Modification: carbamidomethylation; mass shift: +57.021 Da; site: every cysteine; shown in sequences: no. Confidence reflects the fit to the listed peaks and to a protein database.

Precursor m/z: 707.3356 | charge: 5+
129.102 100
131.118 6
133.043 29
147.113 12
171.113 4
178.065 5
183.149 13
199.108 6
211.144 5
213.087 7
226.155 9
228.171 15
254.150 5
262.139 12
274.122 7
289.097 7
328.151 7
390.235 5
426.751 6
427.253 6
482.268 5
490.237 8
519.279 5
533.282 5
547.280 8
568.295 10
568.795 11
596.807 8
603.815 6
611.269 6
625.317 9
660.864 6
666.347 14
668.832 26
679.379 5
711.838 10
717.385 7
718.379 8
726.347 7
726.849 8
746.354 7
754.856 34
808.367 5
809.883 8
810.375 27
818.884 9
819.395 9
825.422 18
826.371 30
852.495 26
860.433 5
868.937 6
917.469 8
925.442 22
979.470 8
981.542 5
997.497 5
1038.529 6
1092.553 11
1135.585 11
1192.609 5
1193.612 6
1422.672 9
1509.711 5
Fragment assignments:
129.102 y1-H2O
133.043 imm. C(cam)
147.113 y1
171.113 int(IG)
199.108 int(PT)
211.144 b2-NH3
226.155 int(KP)
228.171 b2
262.139 y2
274.122 int(LC)
289.097 int(CQ)
328.151 int(PTE)
390.235 y3
519.279 y4
547.280 b10²⁺
568.295 y9²⁺
568.795 y9²⁺ M+1
596.807 y10²⁺
603.815 b11²⁺
625.317 y11²⁺
666.347 y5
668.832 y12²⁺
717.385 b14²⁺
726.347 y13²⁺
726.849 y13²⁺ M+1
746.354 int(PLVCFE)
754.856 y14²⁺
808.367 y6-H2O
809.883 y15-H2O²⁺
810.375 y15-NH3²⁺
818.884 y15²⁺
825.422 b16²⁺
826.371 y6
868.937 b17²⁺
925.442 y7
1038.529 y8
1135.585 y9
1192.609 y10
1193.612 y10 M+1
ID: VKPTELCAGHLIGGTDSCQGDSGGPLVCFEKDK - 99%
Mods: only the fixed ones
Calculated monoisotopic mass: 3531.6432 Da
Cleavages seen: 21 of 32
Neutral mass: 3531.642 Da

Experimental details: The proteins were cleaved with trypsin. Mass spectrometer: Q Exactive.